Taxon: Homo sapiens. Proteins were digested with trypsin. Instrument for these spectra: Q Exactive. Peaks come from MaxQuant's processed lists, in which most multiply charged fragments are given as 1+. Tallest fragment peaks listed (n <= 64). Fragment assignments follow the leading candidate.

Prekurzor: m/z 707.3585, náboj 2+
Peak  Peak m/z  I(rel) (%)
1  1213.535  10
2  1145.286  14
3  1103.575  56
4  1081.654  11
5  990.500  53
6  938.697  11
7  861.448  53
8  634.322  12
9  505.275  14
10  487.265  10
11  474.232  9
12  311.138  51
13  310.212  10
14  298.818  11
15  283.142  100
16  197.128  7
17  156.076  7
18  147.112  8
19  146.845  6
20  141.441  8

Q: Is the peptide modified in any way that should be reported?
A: None to report.

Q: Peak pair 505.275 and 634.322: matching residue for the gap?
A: A residue mass of 129.043, that of glutamate (E), matches the observed gap of 129.047.

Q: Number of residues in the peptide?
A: The peptide has 11 residues.

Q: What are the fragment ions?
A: 283.14 = a2, 1103.58 = y9, 861.45 = y7, 311.14 = b2, 505.28 = y4, 634.32 = y5, 147.11 = y1

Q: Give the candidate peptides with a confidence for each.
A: FYLENLEQMVK (99%)

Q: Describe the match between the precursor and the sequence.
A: Theoretical m/z 707.3578; mass error +1.0 ppm.